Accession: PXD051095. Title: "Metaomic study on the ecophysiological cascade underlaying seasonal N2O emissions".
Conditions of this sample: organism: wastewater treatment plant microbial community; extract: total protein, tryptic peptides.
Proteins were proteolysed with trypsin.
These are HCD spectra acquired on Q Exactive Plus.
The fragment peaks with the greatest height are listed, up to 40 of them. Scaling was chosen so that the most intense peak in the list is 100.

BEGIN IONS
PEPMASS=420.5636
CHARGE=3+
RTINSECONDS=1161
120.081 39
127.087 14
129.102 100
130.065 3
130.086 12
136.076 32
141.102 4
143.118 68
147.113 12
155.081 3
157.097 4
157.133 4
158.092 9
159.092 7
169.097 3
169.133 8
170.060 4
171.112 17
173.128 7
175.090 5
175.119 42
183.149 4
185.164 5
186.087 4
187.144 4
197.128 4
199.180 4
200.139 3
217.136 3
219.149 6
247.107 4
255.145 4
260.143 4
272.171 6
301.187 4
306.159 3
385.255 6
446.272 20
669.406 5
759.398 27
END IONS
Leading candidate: AVAMKPTDGLTR
Chance of being right: 90%
Alternative assignments: none close
Mods: none | Matched intensity: 36% | Bonds covered: 4 of 11
Interpreted peaks: 175.119 y(1) | 446.272 y(4) | 759.398 y(7) | 171.112 b(2) | 158.092 y(1)-NH3 | 143.118 a(2)